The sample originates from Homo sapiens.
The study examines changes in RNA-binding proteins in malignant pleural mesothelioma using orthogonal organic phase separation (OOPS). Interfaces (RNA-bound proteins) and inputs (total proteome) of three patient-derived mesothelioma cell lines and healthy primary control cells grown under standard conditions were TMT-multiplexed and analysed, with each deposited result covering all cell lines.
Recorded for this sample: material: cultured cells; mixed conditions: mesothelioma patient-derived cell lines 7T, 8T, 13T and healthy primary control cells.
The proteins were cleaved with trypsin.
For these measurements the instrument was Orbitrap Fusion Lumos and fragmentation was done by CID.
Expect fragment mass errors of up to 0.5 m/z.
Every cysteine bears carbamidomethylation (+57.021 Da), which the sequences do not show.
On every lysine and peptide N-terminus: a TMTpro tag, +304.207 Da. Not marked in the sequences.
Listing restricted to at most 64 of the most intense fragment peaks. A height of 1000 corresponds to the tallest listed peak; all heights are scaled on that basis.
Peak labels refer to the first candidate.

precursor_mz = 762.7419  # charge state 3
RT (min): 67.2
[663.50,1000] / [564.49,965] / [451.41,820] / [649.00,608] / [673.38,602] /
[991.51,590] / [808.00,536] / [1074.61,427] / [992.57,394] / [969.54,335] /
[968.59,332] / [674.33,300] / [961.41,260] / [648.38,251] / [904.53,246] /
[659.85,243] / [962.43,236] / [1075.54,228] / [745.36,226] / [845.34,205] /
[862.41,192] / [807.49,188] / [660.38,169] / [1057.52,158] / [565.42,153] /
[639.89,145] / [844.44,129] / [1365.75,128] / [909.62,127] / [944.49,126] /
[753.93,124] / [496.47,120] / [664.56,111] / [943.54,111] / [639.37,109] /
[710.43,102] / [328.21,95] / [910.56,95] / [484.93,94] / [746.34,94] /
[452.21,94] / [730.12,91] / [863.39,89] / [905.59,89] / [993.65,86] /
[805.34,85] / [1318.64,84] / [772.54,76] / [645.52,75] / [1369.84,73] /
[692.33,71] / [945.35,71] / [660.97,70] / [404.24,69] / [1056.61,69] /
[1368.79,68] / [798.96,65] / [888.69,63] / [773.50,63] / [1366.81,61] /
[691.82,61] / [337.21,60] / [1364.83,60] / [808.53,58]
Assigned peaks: 337.21 y6 2+ | 404.24 y3 | 484.93 y9 2+ | 496.47 b6 2+ | 639.37 y12-H2O 2+ | 648.38 y12 2+ or a3 | 659.85 b9 2+ | 673.38 y6 | 674.33 y6 13C | 692.33 y13 2+ | 772.54 y7 | 805.34 b4 | 807.49 b12 2+ | 904.53 b5 | 905.59 b5 13C | 968.59 y9 | 991.51 b6 | 1056.61 b17 2+ | 1318.64 b9 | 1364.83 y13-H2O | 1365.75 y13-NH3 | 1366.81 y13-NH3 13C
Best match: ELEEVSPETPVVPATTQR
Estimated confidence: fairly high, 90%
Other contenders: n/a
Modifications: only the fixed ones
Molecular formula: C93[13C]7H165N23[15N]2O35
Theoretical neutral mass: 2285.2075 Da
Error: -1.6 ppm
Share of listed intensity explained: 30%
Backbone bonds with an ion: 8 of 17
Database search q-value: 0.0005
Protein: Plectin (PLEC, Q15149)
Residues: 144-161
Protein's organism: Homo sapiens
Measured neutral mass: 2285.204 Da